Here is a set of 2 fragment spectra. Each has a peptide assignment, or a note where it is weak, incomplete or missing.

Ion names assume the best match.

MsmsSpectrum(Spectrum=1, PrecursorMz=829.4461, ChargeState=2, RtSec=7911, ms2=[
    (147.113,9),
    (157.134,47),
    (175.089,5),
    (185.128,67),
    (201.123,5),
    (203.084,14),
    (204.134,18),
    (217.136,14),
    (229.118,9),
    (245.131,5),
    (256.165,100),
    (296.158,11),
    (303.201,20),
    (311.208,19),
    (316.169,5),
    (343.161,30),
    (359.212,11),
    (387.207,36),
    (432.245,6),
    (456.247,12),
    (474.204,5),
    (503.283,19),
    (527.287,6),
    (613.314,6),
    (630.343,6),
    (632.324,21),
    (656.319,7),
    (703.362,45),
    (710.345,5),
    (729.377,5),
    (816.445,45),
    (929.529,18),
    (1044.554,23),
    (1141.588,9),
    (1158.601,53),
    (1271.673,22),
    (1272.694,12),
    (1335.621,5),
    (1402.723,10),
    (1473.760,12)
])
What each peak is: y1 147.113, a2 157.134, internal-AM-28 175.089, b2 185.128, internal-DI-28 201.123, internal-AM 203.084, y2 204.134, internal-MI-28 217.136, internal-DI 229.118, internal-MI 245.131, b3 256.165, y3 303.201, internal-IAM 316.169, internal-IND 343.161, a4 359.212, b4 387.207, y4 432.245, internal-INDI 456.247, internal-MIND 474.204, y5 503.283, y6 632.324, y7 703.362, y8 816.445, y9 929.529, y10 1044.554, y11 1158.601, y12 1271.673, y13 1402.723, y14 1473.760
Ranked matches:
  AIAMINDIIAEAEVGK | 99%
Modifications: none
Precursor mass error: +1.2 ppm
Share of listed intensity explained: 88%

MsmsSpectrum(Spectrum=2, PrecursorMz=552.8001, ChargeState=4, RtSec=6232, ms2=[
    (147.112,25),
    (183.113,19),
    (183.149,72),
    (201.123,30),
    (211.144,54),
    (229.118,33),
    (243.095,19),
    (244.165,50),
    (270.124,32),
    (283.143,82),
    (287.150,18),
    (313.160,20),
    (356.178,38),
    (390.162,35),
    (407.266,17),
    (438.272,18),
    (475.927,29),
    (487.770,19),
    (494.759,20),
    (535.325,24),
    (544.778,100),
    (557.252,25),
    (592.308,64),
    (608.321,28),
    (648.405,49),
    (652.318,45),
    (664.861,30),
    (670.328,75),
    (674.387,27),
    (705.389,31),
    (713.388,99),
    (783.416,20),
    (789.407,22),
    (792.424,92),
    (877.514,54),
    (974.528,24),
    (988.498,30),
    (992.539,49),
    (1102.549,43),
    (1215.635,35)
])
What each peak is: y1 147.112, b5-18^2 270.124, internal-PLLN 438.272, y12^3 475.927, y8^2 494.759, b5 557.252, y10^2 608.321, b6-18 652.318, y11^2 664.861, b6 670.328, y5 674.387, y12^2 713.388, b7 783.416, y6 789.407, y8 988.498, y9 1102.549, y10 1215.635
Ranked matches:
  FGHQSLIPLLNAQDELREK | 50%
  FGHQSIIPLLNAQDELREK | 50%
Leucine and isoleucine cannot be told apart here.

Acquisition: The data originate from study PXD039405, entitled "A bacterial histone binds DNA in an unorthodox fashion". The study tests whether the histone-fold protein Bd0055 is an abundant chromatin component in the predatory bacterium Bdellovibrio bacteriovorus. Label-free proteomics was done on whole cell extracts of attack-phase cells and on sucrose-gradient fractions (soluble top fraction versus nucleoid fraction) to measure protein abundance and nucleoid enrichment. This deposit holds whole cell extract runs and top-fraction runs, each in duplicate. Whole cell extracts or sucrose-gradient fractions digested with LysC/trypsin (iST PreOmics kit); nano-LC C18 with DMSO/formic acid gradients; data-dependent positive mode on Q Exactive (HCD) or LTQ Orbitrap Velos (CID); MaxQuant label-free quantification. Enzyme: trypsin. Fragmentation used: HCD.